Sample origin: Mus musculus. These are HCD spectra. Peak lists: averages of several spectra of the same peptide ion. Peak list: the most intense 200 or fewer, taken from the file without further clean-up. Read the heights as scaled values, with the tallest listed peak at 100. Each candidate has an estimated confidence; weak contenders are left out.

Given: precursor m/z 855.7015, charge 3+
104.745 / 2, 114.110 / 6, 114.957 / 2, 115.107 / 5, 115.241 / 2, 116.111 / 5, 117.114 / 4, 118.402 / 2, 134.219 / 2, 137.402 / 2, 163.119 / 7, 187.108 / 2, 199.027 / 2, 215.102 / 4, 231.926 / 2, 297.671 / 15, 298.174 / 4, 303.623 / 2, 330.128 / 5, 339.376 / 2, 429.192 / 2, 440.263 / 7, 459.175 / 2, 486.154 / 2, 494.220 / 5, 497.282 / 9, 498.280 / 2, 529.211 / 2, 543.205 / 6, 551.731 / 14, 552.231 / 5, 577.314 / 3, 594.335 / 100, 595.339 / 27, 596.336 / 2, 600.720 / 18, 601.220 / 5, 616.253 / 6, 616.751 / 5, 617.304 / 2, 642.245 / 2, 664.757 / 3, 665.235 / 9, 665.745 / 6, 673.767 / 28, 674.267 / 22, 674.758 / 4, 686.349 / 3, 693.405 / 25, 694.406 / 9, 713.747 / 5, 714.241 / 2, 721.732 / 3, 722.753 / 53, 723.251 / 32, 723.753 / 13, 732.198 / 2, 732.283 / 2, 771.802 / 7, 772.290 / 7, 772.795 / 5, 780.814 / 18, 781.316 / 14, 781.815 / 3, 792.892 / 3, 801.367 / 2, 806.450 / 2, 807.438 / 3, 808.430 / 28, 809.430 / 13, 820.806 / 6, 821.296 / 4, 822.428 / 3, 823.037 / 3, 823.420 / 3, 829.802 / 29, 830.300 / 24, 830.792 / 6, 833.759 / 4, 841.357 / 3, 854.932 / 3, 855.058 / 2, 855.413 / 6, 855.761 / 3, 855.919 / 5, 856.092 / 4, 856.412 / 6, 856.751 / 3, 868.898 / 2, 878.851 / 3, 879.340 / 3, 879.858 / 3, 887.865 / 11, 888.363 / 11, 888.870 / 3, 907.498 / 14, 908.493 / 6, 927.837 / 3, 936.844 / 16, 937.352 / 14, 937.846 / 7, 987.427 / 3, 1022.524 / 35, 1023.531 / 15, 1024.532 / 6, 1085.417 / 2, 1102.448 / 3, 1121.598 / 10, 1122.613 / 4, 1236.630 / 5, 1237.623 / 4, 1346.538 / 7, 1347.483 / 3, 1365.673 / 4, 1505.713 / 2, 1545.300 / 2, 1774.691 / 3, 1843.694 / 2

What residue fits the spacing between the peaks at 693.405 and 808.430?
For a gap of 115.025, the match is aspartate (D), with residue mass 115.027.

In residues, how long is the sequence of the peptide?
22 amino acid residues.

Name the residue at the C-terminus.
Residue: arginine (R).

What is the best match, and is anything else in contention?
#1 (itraq4)-TFSHS(ph)DGEDEDVDVDVPGPAPR (0.85)
#2 (itraq4)-T(ph)FSHSDGEDEDVDVDVPGPAPR (0.05)
#3 (itraq4)-TFS(ph)HSDGEDEDVDVDVPGPAPR (0.05)
Localization is not certain.

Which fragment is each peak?
114.110 = tag reporter | 115.107 = tag reporter | 116.111 = tag reporter | 117.114 = tag reporter | 187.108 = int DV-CO | 215.102 = int DV | 297.671 = y6++ | 298.174 = y6++ iso1 | 330.128 = int DVD | 429.192 = int DVDV | 440.263 = y4 | 459.175 = int DEDV | 494.220 = b8-H3PO4++ | 497.282 = y5 | 498.280 = y5 iso1 | 543.205 = b8++ | 551.731 = b9-H3PO4++ | 552.231 = b9-H3PO4++ iso1 | 577.314 = y6-NH3 | 594.335 = y6 | 595.339 = y6 iso1 | 596.336 = y6 iso2 | 600.720 = b9++ | 601.220 = b9++ iso1 | 616.253 = b10-H3PO4++ | 616.751 = b10-H3PO4++ iso1 | 665.235 = b10++ | 665.745 = b10++ iso1 | 673.767 = b11-H3PO4++ | 674.267 = b11-H3PO4++ iso1 | 674.758 = b11-H3PO4++ iso2 | 693.405 = y7 | 694.406 = y7 iso1 | 713.747 = b11-H2O++ | 714.241 = b11-H2O++ iso1 | 722.753 = b11++ | 723.251 = b11++ iso1 | 723.753 = b11++ iso2 | 772.290 = b12++ | 772.795 = b12++ iso1 | 780.814 = b13-H3PO4++ | 781.316 = b13-H3PO4++ iso1 | 781.815 = b13-H3PO4++ iso2 | 801.367 = b6-H3PO4 | 808.430 = y8 | 809.430 = y8 iso1 | 820.806 = b13-H2O++ | 821.296 = b13-H2O++ iso1 | 823.037 = parent-H3PO4+++ | 829.802 = b13++ | 830.300 = b13++ iso1 | 830.792 = b13++ iso2 | 879.340 = b14++ | 887.865 = b15-H3PO4++ | 888.363 = b15-H3PO4++ iso1 | 888.870 = b15-H3PO4++ iso2 | 907.498 = y9 | 908.493 = y9 iso1 | 927.837 = b15-H2O++ | 936.844 = b15++ | 937.352 = b15++ iso1 | 937.846 = b15++ iso2 | 987.427 = b8-H3PO4 | 1022.524 = y10 | 1023.531 = y10 iso1 | 1024.532 = y10 iso2 | 1085.417 = b8 | 1102.448 = b9-H3PO4 | 1121.598 = y11 | 1122.613 = y11 iso1 | 1236.630 = y12 | 1237.623 = y12 iso1 | 1346.538 = b11-H3PO4 | 1365.673 = y13 | 1774.691 = b15-H3PO4